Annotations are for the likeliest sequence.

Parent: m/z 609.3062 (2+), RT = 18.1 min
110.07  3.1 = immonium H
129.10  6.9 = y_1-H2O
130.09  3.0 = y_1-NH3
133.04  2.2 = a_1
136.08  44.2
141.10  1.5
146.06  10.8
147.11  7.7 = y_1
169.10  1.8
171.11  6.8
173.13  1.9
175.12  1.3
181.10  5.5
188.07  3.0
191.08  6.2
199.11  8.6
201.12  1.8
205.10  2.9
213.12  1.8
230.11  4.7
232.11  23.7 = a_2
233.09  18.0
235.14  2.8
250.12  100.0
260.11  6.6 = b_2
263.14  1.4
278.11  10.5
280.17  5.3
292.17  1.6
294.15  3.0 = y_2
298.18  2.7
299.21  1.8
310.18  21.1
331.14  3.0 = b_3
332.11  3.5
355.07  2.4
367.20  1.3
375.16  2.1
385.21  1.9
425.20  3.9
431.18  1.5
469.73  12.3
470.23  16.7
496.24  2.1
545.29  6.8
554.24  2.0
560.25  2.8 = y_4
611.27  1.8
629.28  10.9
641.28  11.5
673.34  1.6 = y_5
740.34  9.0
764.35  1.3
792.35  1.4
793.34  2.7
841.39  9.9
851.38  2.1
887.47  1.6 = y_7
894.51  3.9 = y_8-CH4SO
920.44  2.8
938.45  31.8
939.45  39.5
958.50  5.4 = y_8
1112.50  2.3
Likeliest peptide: C(cam)VATLLHEM(ox)K (strong, 90%)
Error: +2.8 ppm; Matched intensity: 14%; Bond coverage: 6 of 9; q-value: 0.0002; Measured neutral mass: 1216.598 Da; Order taken from the database: C1-V2, T4-L5, H7-E8
Likely also present: NYPTVSEDYK, 2+, precursor 608.28. Ions: 278.11 -> b_2, 310.18 -> y_2, 375.16 -> b_3, 425.20 -> y_3, 641.28 -> y_5, 740.34 -> y_6, 841.39 -> y_7, 938.45 -> y_8

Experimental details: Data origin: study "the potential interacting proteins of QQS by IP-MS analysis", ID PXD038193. Sample species: Arabidopsis thaliana. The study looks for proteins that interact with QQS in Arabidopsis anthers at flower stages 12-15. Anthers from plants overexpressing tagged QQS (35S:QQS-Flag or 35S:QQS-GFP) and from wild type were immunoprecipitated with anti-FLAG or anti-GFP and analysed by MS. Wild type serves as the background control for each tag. Recorded for this sample: material: anthers; time: flower stage 12-15; genotype: QQS overexpression (35S:QQS-Flag); extract: anti-FLAG immunoprecipitation. Cleaved with trypsin. Setup: LTQ, HCD.